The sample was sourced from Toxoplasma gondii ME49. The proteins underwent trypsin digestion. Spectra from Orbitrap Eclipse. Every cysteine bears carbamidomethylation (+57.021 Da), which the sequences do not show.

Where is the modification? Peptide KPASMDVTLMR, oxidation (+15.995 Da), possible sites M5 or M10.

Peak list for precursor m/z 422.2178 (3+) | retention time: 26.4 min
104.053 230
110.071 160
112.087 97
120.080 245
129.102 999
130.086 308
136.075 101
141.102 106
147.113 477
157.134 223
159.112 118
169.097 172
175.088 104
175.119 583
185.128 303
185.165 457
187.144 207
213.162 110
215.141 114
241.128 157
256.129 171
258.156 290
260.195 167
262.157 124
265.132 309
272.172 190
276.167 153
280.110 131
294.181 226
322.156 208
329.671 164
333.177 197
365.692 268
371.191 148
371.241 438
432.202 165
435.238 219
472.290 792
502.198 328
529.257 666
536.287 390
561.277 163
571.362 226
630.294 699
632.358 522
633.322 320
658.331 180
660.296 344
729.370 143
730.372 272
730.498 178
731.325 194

The answer is M10, corresponding to KPASMDVTLM(ox)R. M10 accounts for y_3 at 435.238, y_4 at 536.287 and b_6 at 630.294, which M5 cannot do.

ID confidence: very strong, 99%
Interpreted peaks: 104.05 = imm M; 112.09 = imm R-NH3; 175.12 = y_1; 258.16 = y_2-CH4SO; 322.16 = y_2; 371.24 = y_3-CH4SO; 435.24 = y_3; 472.29 = y_4-CH4SO; 536.29 = y_4; 571.36 = y_5-CH4SO; 630.29 = b_6; 729.37 = b_7